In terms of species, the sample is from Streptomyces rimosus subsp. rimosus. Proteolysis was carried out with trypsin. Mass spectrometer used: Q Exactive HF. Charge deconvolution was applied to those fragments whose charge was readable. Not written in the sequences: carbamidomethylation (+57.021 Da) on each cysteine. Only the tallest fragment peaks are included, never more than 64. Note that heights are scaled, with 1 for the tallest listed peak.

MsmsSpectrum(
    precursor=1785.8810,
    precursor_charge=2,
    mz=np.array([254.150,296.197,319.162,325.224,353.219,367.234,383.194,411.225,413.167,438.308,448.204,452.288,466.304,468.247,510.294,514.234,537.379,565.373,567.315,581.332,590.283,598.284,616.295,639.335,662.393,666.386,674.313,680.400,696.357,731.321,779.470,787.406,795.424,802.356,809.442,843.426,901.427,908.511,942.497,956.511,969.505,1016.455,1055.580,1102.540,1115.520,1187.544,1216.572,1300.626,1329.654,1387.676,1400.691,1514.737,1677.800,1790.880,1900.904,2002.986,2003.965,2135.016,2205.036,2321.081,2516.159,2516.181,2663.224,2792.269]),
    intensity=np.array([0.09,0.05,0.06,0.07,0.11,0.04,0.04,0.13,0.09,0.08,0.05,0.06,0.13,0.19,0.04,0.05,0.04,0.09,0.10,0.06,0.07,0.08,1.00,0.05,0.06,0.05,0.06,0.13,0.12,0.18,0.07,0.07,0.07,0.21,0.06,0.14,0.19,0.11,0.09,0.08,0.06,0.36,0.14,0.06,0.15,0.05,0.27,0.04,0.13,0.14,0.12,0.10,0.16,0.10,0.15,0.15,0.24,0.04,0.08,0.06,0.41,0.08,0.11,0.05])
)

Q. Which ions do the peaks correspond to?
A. 319.16 -> y3 +DGK; 448.20 -> y4 +E; 616.30 -> y6 +PA; 731.32 -> y7 +D; 802.36 -> y8 +A; 901.43 -> y9 +V; 1016.46 -> y10 +D; 1115.52 -> y11 +V; 1216.57 -> y12 +T; 1329.65 -> y13 +L; 1400.69 -> y14 +A; 1514.74 -> y15 +N; 1677.80 -> y16 +Y; 1790.88 -> y17 +I; 2205.04 -> y21; 2516.18 -> y24 +PVD; 367.23 -> b4; 466.30 -> b5 +V; 565.37 -> b6 +V; 680.40 -> b7 +D; 779.47 -> b8 +V; 908.51 -> b9 +E; 1055.58 -> b10 +F; 598.28 -> y6-H2O; 662.39 -> b7-H2O; 438.31 -> a5; 537.38 -> a6; 254.15 -> int GPV; 296.20 -> int PVV; 353.22 -> int GPVV; 383.19 -> int PVDA; 411.23 -> int PVVD; 413.17 -> int DPAE; 510.29 -> int PVVDV; 514.23 -> int PVDAM; 639.34 -> int PVVDVE; 674.31 -> int PDIYNA

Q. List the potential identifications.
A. VIGPVVDVEFPVDAMPDIYNALTVDVADPAEDGK (prob. 0.99)

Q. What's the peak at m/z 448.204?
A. For m/z 448.204, the assignment is y4: the last 4 residues (EDGK), charge 1+.